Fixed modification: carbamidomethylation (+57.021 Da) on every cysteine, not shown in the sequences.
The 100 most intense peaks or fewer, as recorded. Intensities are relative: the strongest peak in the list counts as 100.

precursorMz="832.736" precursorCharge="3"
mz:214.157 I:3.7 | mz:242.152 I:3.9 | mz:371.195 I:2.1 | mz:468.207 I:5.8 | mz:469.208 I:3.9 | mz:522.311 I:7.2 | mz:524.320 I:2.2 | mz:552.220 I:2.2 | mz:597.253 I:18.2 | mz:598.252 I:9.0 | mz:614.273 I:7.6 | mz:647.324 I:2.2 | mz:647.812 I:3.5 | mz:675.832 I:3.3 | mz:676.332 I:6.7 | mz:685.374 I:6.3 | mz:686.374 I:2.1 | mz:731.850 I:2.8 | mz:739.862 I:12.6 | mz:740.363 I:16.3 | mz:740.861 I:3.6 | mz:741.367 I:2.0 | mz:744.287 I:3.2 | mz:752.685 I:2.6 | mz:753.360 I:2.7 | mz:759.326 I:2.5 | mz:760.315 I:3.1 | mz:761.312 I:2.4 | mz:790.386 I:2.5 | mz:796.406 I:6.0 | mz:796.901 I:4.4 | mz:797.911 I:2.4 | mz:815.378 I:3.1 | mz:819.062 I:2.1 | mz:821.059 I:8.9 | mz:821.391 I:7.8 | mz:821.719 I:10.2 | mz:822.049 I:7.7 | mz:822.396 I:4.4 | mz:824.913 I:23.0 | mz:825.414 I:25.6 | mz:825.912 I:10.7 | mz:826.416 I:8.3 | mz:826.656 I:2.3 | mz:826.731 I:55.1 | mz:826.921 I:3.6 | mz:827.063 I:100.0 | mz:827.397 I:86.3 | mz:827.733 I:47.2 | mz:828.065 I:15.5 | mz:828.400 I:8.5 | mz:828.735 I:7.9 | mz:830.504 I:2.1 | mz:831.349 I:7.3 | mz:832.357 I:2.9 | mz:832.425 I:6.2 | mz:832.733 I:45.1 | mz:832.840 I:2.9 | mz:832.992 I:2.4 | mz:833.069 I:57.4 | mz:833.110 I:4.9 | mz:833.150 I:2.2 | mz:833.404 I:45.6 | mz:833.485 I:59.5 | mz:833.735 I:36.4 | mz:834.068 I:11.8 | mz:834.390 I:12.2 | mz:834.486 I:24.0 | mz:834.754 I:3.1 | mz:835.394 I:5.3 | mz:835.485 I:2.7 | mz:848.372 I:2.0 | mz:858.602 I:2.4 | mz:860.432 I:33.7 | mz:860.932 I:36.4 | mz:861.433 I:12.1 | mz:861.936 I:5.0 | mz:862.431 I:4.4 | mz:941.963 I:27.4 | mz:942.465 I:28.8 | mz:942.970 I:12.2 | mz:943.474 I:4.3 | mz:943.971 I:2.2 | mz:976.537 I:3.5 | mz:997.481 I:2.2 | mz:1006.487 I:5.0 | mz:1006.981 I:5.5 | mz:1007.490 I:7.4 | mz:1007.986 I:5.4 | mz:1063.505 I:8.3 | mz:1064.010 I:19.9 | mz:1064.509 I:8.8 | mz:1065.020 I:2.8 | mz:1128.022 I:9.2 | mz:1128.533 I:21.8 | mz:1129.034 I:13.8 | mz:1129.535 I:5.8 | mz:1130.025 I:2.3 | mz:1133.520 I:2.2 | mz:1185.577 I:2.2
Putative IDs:
1. QLENEYAGIQGDMAYKYPIHR 0.99
Modifications: none
Molecular formula: C111H166N30O34S
Calculated mass: 2495.1903 Da
Explained intensity: 77%
Measured neutral mass: 2495.186 Da
Order taken from the database: Q1-L2, D12-A14, Y15-K16, P18-R21
Peak identities: 522.311 = y4, 685.374 = y5, 976.537 = y7, 647.324 = y10++, 675.832 = y11++, 739.862 = y12++, 796.406 = y13++, 824.913 = y14++, 860.432 = y15++, 941.963 = y16++, 1006.487 = y17++, 1063.505 = y18++, 1128.022 = y19++, 242.152 = b2, 371.195 = b3, 614.273 = b5, 848.372 = b7, 997.481 = y17-H2O++, 468.207 = b4-NH3, 597.253 = b5-NH3, 759.326 = b6-H2O, 760.315 = b6-NH3, 1128.533 = b10-H2O, 214.157 = a2, 826.731 = p-H2O+++, 827.063 = p-NH3+++, 832.733 = p+++, 598.252 = b5-NH3 M+1, 686.374 = y5 M+1, 740.363 = y12++ M+1, 740.861 = y12++ M+2, 741.367 = y12++ M+3, 761.312 = b6-NH3 M+1, 796.901 = y13++ M+1, 825.414 = y14++ M+1, 825.912 = y14++ M+2, 826.416 = y14++ M+3, 827.397 = p-NH3+++ M+1, 827.733 = p-NH3+++ M+2, 828.065 = p-NH3+++ M+3, 833.069 = p+++ M+1, 833.404 = p+++ M+2, 833.735 = p+++ M+3, 860.932 = y15++ M+1, 861.433 = y15++ M+2, 861.936 = y15++ M+3, 942.465 = y16++ M+1, 942.970 = y16++ M+2, 943.474 = y16++ M+3, 1006.981 = y17++ M+1, 1007.490 = y17++ M+2, 1007.986 = y17++ M+3, 1064.010 = y18++ M+1, 1064.509 = y18++ M+2, 1065.020 = y18++ M+3, 1129.535 = b10-H2O M+1

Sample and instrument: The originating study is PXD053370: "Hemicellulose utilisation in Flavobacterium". The biological source of the sample is Flavobacterium sp. F52. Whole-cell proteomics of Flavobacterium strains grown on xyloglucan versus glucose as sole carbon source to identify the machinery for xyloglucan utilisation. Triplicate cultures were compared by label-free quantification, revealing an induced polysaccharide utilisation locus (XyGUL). Recorded for this sample: strain: DSM2064 (UW101); material: whole cells; medium: minimal A medium with glucose. Proteolysis was carried out with trypsin. Mass spectrometer: Orbitrap Fusion.